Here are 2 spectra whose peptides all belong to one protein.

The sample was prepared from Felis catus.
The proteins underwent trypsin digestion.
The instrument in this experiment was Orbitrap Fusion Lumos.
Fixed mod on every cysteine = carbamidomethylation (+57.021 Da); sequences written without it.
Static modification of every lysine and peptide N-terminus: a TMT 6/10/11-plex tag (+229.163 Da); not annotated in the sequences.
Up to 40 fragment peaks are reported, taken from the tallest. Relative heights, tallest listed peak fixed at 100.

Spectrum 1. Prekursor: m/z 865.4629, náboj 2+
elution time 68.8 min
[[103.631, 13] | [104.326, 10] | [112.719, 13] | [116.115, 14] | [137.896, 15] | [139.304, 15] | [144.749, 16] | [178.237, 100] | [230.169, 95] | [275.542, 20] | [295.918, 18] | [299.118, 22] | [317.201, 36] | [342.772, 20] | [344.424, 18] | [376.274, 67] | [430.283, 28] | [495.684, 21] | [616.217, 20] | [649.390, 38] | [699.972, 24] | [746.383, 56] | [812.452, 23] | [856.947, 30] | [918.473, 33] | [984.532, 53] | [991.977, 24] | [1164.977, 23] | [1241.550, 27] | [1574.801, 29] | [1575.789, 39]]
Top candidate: SISNDTAYCIK - 99%
Peak assignments: intact tag (230.169) | y1 (376.274) | b5 (746.383) | y6 (984.532) | y3 (649.390) | b1 (317.201) | b7 (918.473) | p-NH3++ (856.947) | b2 (430.283) | b9 (1241.550) | y4 (812.452)

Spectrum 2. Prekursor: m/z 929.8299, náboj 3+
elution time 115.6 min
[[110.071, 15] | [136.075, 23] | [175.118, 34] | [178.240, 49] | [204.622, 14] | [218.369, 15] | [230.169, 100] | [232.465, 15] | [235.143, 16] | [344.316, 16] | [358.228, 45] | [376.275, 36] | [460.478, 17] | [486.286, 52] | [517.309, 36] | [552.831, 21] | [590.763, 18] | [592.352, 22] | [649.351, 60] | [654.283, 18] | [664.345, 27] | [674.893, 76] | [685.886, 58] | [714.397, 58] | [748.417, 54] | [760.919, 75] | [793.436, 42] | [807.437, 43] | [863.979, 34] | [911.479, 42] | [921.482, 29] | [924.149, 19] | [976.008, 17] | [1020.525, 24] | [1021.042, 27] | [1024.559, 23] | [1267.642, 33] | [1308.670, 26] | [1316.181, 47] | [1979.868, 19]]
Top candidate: QQYVYLQDGDMIKTEGATLR - 99%
Peak assignments: intact tag (230.169) | y10++ (674.893) | y12++ (760.919) | b3 (649.351) | b4 (748.417) | b2 (486.286) | b1 (358.228) | b5 (911.479) | y5 (517.309) | y1 (175.118) | b8 (1267.642) | b13++ (1021.042) | y16++ (1020.525) | b6 (1024.559) | Y immonium (136.075) | y8++ (552.831) | p-NH3+++ (924.149)

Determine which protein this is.
Endoribonuclease LACTB2 (LACTB2, A0ABI7W6X0).

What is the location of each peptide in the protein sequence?
SISNDTAYCIK (92-102), QQYVYLQDGDMIKTEGATLR (119-138).

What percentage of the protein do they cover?
A total of 31 of 357 residues (9%).